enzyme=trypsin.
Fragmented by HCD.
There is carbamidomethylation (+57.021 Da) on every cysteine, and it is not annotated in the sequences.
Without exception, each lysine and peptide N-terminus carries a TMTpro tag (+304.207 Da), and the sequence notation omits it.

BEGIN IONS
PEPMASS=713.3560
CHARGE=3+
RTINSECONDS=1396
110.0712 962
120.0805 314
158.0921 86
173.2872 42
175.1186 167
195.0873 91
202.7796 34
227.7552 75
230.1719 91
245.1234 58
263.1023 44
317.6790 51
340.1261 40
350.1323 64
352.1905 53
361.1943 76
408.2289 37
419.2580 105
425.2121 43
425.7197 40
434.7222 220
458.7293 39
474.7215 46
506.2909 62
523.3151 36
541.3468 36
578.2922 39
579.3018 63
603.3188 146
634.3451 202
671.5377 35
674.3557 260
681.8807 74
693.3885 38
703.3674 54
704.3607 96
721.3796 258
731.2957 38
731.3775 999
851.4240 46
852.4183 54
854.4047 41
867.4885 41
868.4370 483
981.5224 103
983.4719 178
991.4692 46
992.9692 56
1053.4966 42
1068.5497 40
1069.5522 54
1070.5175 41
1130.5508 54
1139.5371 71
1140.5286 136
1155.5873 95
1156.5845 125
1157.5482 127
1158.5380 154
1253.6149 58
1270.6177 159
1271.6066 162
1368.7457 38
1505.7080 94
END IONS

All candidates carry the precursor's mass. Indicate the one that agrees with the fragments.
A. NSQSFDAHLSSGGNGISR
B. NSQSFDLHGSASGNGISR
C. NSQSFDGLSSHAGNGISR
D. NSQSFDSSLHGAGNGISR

Candidate D.

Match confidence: 99%
Assigned peaks:
110.0712  H immonium
120.0805  F immonium
158.0921  y1-NH3
175.1186  y1
195.0873  int HG
245.1234  y2-NH3
263.1023  int FD
350.1323  int SFD
419.2580  b1
425.2121  int SSLH
425.7197  y9-H2O++
434.7222  y9++
506.2909  b2
578.2922  y12++
603.3188  y6
634.3451  b3
674.3557  y7
693.3885  a4
703.3674  b4-H2O
704.3607  b4-NH3
721.3796  b4
731.3775  y8
851.4240  b5-NH3
868.4370  b5
981.5224  y10
983.4719  b6
1068.5497  y11
1070.5175  b7
1139.5371  b8-H2O
1155.5873  y12
1156.5845  y12 iso1
1157.5482  b8
1270.6177  b9